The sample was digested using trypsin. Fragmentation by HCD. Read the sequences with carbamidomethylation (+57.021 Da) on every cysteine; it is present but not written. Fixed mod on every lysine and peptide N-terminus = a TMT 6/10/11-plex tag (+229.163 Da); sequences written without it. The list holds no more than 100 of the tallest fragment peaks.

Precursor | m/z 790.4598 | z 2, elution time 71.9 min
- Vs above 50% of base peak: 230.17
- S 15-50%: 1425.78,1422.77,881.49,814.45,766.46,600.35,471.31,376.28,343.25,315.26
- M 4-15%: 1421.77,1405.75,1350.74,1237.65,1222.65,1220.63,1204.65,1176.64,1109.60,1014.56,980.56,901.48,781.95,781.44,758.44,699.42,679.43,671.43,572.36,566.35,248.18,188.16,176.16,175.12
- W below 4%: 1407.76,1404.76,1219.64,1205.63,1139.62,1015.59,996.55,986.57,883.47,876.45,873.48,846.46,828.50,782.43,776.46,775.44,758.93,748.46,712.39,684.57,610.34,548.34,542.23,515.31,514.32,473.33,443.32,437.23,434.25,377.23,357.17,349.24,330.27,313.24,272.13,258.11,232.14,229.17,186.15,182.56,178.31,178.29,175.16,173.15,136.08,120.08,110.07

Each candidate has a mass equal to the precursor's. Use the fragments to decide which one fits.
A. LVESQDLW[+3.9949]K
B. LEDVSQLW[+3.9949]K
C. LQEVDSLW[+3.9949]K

Pick C, LQEVDSLW[+3.9949]K.

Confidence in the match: highly likely, 90%
Assigned peaks:
- 230.17: cleaved tag
- 258.11: int. QE
- 315.26: a1
- 343.25: b1
- 357.17: int. QEV
- 376.28: y1
- 443.32: a2
- 471.31: b2
- 548.34: y2-H2O
- 566.35: y2
- 572.36: a3
- 600.35: b3
- 671.43: a4
- 679.43: y3
- 699.42: b4
- 748.46: y4-H2O
- 766.46: y4
- 781.44: precursor-H2O 2+
- 781.95: precursor-NH3 2+
- 814.45: b5
- 881.49: y5
- 883.47: b6-H2O
- 901.48: b6
- 980.56: y6
- 986.57: a7
- 996.55: b7-H2O
- 1014.56: b7
- 1109.60: y7
- 1176.64: a8
- 1204.65: b8
- 1219.64: y8-H2O
- 1220.63: y8-NH3
- 1237.65: y8